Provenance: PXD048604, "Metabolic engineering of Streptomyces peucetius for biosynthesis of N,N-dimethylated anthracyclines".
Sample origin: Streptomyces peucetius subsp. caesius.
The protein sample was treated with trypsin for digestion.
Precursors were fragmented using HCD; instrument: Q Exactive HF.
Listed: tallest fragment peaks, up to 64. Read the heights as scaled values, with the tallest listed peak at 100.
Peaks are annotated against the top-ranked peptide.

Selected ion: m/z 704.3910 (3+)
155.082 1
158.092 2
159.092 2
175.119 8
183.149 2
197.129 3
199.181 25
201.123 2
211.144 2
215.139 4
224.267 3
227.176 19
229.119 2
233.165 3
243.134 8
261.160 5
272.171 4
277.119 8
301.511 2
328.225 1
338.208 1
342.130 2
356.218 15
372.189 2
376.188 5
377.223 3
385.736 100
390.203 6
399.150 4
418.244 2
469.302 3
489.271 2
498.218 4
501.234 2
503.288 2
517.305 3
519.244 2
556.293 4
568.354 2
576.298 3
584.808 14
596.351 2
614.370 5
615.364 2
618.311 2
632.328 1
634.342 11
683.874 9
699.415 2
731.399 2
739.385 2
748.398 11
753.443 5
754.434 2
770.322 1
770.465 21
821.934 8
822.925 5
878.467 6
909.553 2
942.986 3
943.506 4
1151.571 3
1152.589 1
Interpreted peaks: y1 (175.119) | y4 (418.244) | y5 (517.305) | y7 (770.465) | y7^2 (385.736) | y10^2 (556.293) | y11^2 (584.808) | y12^2 (634.342) | y13^2 (683.874) | y14^2 (748.398) | y15^2 (821.934) | y16^2 (878.467) | y17^2 (942.986) | b2 (227.176) | b3 (356.218) | b4 (469.302) | y1-17 (158.092) | y7-17 (753.443) | y7-17^2 (377.223) | y11-17 (1151.571) | y11-17^2 (576.298) | y14-18^2 (739.385) | b3-18 (338.208) | a2 (199.181) | a3 (328.225) | int(GP) (155.082) | int(VT) (201.123) | int(LE-28) (215.139) | int(EV) (229.119) | int(LF-28) (233.165) | int(LE) (243.134) | int(LF) (261.160) | int(FE) (277.119) | int(PED) (342.130) | int(ELF-18) (372.189) | int(FEV) (376.188) | int(ELF) (390.203) | int(GPED) (399.150) | int(LFEV) (489.271) | int(LELF) (503.288) | int(ELFE) (519.244) | int(PRVTAA) (596.351)
Candidate peptides:
1. LLELFEVVGPEDPRVTAAR, 0.99
PTMs: none
Bond coverage: 12 of 18
Residues whose order the peaks leave open: P10-D12, P13-R14, T16-A18